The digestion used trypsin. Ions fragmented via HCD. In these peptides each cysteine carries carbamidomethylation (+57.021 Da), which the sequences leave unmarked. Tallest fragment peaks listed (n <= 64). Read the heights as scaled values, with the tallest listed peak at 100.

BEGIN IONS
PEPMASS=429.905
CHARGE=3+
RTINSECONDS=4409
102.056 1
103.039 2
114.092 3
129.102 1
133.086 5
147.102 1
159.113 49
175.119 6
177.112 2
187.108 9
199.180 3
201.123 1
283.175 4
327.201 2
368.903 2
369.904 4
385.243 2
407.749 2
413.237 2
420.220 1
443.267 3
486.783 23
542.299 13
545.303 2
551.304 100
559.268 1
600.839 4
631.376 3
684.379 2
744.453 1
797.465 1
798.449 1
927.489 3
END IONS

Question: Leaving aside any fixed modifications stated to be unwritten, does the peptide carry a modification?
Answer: None to report.

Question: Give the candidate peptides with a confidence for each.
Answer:
#1 SVESALRQLER | 0.99

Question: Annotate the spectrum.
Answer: 102.056: imm. E; 159.113: a2; 175.119: y1; 187.108: b2; 407.749: y6++; 443.267: y7++; 486.783: y8++; 542.299: y9-H2O++; 545.303: y4; 551.304: y9++; 600.839: y10++; 684.379: y5-NH3; 797.465: y6-NH3